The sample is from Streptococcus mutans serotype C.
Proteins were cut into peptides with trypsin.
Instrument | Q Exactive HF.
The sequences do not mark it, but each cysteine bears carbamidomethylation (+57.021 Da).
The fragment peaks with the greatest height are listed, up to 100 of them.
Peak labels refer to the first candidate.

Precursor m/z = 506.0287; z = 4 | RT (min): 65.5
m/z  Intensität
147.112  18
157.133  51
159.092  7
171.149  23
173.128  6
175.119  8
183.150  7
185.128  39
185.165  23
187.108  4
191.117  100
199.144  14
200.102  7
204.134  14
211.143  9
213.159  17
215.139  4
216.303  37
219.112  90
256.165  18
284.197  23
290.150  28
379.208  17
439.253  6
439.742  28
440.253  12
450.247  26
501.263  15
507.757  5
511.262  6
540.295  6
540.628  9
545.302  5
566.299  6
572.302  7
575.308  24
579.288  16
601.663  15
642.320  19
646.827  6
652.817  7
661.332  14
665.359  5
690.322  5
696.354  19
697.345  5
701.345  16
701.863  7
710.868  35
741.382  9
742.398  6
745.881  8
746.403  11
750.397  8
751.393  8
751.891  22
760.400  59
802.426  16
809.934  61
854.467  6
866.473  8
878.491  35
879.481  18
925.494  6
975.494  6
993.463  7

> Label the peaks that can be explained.
147.11 = y1, 204.13 = y2, 566.30 = y6, 665.36 = y7, 878.49 = y9, 439.74 = y9²⁺, 575.31 = y11²⁺, 661.33 = y13²⁺, 710.87 = y14²⁺, 760.40 = y15²⁺, 809.93 = y16²⁺, 540.30 = y16³⁺, 866.47 = y17²⁺, 601.66 = y18³⁺, 219.11 = b2, 290.15 = b3, 572.30 = b11²⁺, 187.11 = y2-NH3, 975.49 = y10-H2O, 652.82 = y13-NH3²⁺, 701.86 = y14-H2O²⁺, 751.39 = y15-H2O²⁺, 751.89 = y15-NH3²⁺, 854.47 = b9-H2O, 191.12 = a2, 157.13 = int. AL-CO, 171.15 = int. VV-CO, 185.13 = int. AL, 185.17 = int. LV-CO, 199.14 = int. VV, 213.16 = int. LV, 256.17 = int. AAL, 284.20 = int. ALV, 540.63 = y16³⁺ isotope

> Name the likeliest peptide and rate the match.
#1 FAALVVVGDRN[Deamidated]GRVGFGTGK (almost certain)

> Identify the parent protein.
Small ribosomal subunit protein uS5 (rpsE, P59125), residues 32 to 51.

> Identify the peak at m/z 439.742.
At m/z 439.742 the ion is y9²⁺, which denotes the last 9 residues (GRVGFGTGK), charge 2+.

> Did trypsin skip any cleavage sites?
Missed after R10 and R13; count 2.